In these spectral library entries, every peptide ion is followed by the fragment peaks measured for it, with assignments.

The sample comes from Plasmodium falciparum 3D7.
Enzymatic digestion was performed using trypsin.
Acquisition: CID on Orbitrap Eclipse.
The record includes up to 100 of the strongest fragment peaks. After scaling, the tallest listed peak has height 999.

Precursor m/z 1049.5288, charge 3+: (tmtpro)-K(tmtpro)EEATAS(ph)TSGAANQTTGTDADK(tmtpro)
451.320 : 139 y_1
498.304 : 28 b_3^2
533.825 : 16 b_4^2
566.347 : 41 y_2
584.347 : 21 b_5^2
619.866 : 47 b_6^2
637.384 : 150 y_3
654.376 : 45 b_7-H3PO4^2
666.412 : 13
695.895 : 15
704.900 : 24 b_8-H3PO4^2
737.519 : 19 b_1
739.412 : 22
748.414 : 17 b_9-H3PO4^2
752.411 : 79 y_4
767.921 : 14
776.926 : 31 b_10-H3PO4^2
788.399 : 13 b_9-H2O^2
798.449 : 15
812.445 : 89 b_11-H3PO4^2
838.959 : 18
847.964 : 113 b_12-H3PO4^2
853.458 : 55 y_5
861.434 : 37 b_11^2
866.559 : 18 b_2
892.469 : 17 y_6-H2O
895.982 : 15
896.473 : 13
896.953 : 52 b_12^2
904.986 : 89 b_13-H3PO4^2
910.480 : 171 y_6
913.499 : 20
927.521 : 18
953.974 : 25 b_13^2
960.010 : 46
969.014 : 165 b_14-H3PO4^2
978.508 : 14
983.491 : 15
984.511 : 12
989.028 : 16
990.185 : 12
992.008 : 101
992.504 : 145
995.603 : 25 b_3
996.188 : 18
998.857 : 27
999.187 : 54
1000.518 : 151
1001.017 : 999
1004.862 : 78
1023.197 : 23
1029.181 : 12
1031.844 : 18
1031.990 : 12
1061.057 : 42
1066.640 : 35 b_4
1070.062 : 37 b_16-H3PO4^2
1076.558 : 13
1089.566 : 19
1094.566 : 20 y_8-H2O
1098.573 : 21 b_17-H3PO4^2
1101.040 : 22
1110.047 : 16 b_16-H2O^2
1112.576 : 139 y_8
1140.090 : 21
1149.096 : 31 b_18-H3PO4^2
1167.686 : 35 b_5
1189.088 : 30 b_18-H2O^2
1197.605 : 20
1198.098 : 54
1200.618 : 17
1206.610 : 83 b_19-H3PO4^2
1222.626 : 14 y_9-H2O
1223.612 : 28 y_9-NH3
1233.622 : 12
1238.725 : 45 b_6
1240.631 : 34 y_9
1246.591 : 12 b_19-H2O^2
1255.597 : 47 b_19^2
1290.636 : 25
1291.130 : 56
1299.642 : 71 b_21-H3PO4^2
1307.747 : 19 b_7-H3PO4
1336.673 : 13 y_10-H2O
1340.121 : 13 b_21-NH3^2
1348.630 : 65 b_21^2
1354.676 : 81 y_10
1401.704 : 12
1410.214 : 14
1425.714 : 53 y_11
1429.217 : 13
1435.726 : 27
1444.231 : 33
1496.228 : 15
1553.770 : 29 y_13
1623.874 : 15 b_11-H3PO4
1640.803 : 15 y_14
1694.923 : 19 b_12-H3PO4
1741.846 : 24 y_15
1792.876 : 13
Estimated confidence: 98%

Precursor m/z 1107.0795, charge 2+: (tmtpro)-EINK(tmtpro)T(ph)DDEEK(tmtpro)
388.288 : 160
434.257 : 186 b_1
451.320 : 310 y_1
547.342 : 134 b_2
562.352 : 70 y_2-H2O
580.363 : 212 y_2
646.380 : 53 b_6-H3PO4^2
661.385 : 145 b_3
662.380 : 31
673.385 : 38
691.395 : 479 y_3-H2O
703.893 : 89 b_7-H3PO4^2
709.406 : 913 y_3
712.899 : 75
727.904 : 42 y_7-H3PO4^2
784.925 : 79 y_8-H3PO4^2
789.396 : 62
806.422 : 176 y_4-H2O
824.433 : 999 y_4
832.462 : 32
832.940 : 84 b_9-H3PO4^2
841.467 : 244 y_9-H3PO4^2
890.456 : 65 y_9^2
896.982 : 50
904.423 : 79
905.988 : 187
921.450 : 71 y_5-H2O
922.440 : 35 y_5-NH3
933.497 : 31
934.502 : 55
939.459 : 616 y_5
942.007 : 62
943.509 : 120
954.978 : 32
969.012 : 30
972.026 : 30
990.997 : 32
992.500 : 52
1004.486 : 47
1022.496 : 309 y_6-H3PO4
1027.088 : 75
1035.089 : 180
1036.083 : 209
1040.082 : 113
1040.576 : 190
1044.095 : 603
1063.217 : 32
1065.695 : 31 a_4
1067.097 : 764
1068.887 : 93
1069.222 : 393
1074.553 : 95
1074.896 : 265
1075.237 : 31
1089.068 : 32
1093.221 : 32
1093.688 : 284 b_4
1176.725 : 709 b_5-H3PO4
1194.735 : 53
1211.760 : 51
1274.724 : 67
1291.751 : 692 b_6-H3PO4
1309.763 : 267
1388.756 : 66
1389.731 : 555 b_6
1406.777 : 779 b_7-H3PO4
1424.789 : 482
1454.798 : 168 y_7-H3PO4
1504.753 : 547 b_7
1535.819 : 181 b_8-H3PO4
1551.818 : 48
1552.787 : 58 y_7
1553.817 : 75
1568.840 : 207 y_8-H3PO4
1633.795 : 112 b_8
1647.844 : 47
1663.896 : 39
1664.867 : 297 b_9-H3PO4
1666.826 : 92 y_8
1681.917 : 212 y_9-H3PO4
1682.886 : 272
1699.900 : 317
1762.842 : 173 b_9
1779.897 : 80 y_9
1792.953 : 52
1810.965 : 137
1867.997 : 47
1883.003 : 94
1886.009 : 197
1936.031 : 90
1937.020 : 158
1953.053 : 143
1954.044 : 533
1955.040 : 742
1958.047 : 435
1967.016 : 39
1970.022 : 32
1972.042 : 35
1981.020 : 34
1982.028 : 106
Estimated confidence: 99%

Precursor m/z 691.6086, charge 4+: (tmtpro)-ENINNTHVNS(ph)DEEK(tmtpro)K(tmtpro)
434.257 : 41 b_1
442.316 : 61 y_2^2
451.320 : 91 y_1
486.756 : 31
487.255 : 33
495.763 : 70
504.252 : 25
506.837 : 102 y_3^2
541.290 : 25
541.785 : 44
542.281 : 60
548.301 : 74 b_2
550.294 : 101
555.287 : 155 b_7-H2O^2
559.315 : 60
559.648 : 98
562.352 : 106 y_4-H2O^2
564.292 : 341 b_7^2
570.855 : 21
571.358 : 452 y_4^2
591.973 : 75 y_9^3
592.996 : 22
593.663 : 25
599.829 : 26
600.332 : 29
603.321 : 28
605.317 : 64 b_8-NH3^2
613.826 : 257 b_8^2
620.683 : 40
625.664 : 30
626.355 : 297
626.689 : 523
628.871 : 197 y_5^2
631.010 : 23
632.358 : 71
633.389 : 34 a_3
652.108 : 22
653.010 : 53
653.342 : 174
656.365 : 28
658.111 : 21
658.357 : 102
658.607 : 123
658.856 : 155
659.014 : 686
659.282 : 22
659.348 : 999
661.382 : 32 b_3
671.868 : 172
672.119 : 85
682.852 : 72
683.101 : 92
705.359 : 70 b_10-H3PO4^2
711.400 : 40
712.388 : 39
719.903 : 23
720.403 : 545 y_7-H3PO4^2
729.410 : 35
732.359 : 21
739.049 : 27
739.379 : 43 y_13^3
745.391 : 32
754.860 : 24
760.934 : 27
762.871 : 158 b_11-H3PO4^2
769.392 : 87 y_7^2
769.938 : 256 y_8-H3PO4^2
771.707 : 38 b_14^3
775.427 : 103 b_4
803.851 : 24
811.861 : 92 b_11^2
812.096 : 27
812.362 : 136 b_11^2 iso1
813.097 : 35
818.926 : 116 y_8^2
824.091 : 22
826.099 : 23
829.442 : 42
829.770 : 79
830.100 : 141
831.771 : 134
835.113 : 32
835.441 : 122
835.773 : 288
838.457 : 165
841.102 : 21
844.760 : 31
862.758 : 44
864.762 : 60
868.101 : 48
868.432 : 175
876.385 : 27 b_12^2
887.456 : 44 y_9^2
889.477 : 107 b_5
892.415 : 29
941.401 : 39
946.508 : 32
972.506 : 60 b_6-H2O
990.518 : 182 b_6
995.010 : 30 y_11^2
Estimated confidence: 99%